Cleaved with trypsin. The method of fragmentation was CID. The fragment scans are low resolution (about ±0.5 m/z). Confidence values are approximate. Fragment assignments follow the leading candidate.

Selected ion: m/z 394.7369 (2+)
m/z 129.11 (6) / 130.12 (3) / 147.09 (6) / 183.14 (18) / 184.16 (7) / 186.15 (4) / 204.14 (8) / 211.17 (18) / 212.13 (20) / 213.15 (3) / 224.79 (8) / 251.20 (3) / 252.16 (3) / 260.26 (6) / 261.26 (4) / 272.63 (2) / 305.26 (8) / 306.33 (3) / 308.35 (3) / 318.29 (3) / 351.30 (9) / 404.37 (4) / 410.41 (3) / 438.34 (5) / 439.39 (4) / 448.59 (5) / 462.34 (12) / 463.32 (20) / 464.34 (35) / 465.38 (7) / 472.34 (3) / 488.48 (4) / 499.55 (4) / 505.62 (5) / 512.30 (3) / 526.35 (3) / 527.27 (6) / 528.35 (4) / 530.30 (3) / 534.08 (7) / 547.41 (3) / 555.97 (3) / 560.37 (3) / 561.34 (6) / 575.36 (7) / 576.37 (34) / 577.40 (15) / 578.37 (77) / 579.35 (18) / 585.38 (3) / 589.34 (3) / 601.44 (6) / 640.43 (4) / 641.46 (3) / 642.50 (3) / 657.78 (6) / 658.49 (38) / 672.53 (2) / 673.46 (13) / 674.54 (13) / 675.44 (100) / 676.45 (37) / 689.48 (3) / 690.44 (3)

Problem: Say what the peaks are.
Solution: 147.09: y1, 204.14: y2, 351.30: y3, 464.34: y4, 578.37: y5, 675.44: y6, 211.17: b2, 438.34: b4, 585.38: b5, 642.50: b6, 129.11: y1-H2O, 186.15: y2-H2O, 561.34: y5-NH3, 183.14: a2, 465.38: y4 M+1, 579.35: y5 M+1, 676.45: y6 M+1

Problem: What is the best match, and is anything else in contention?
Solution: LPNIFGK, 99%

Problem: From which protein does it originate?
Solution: Capsular biosynthesis protein (AZI87_17255, A0A162FTV2, Bdellovibrio bacteriovorus), residues 128 to 134.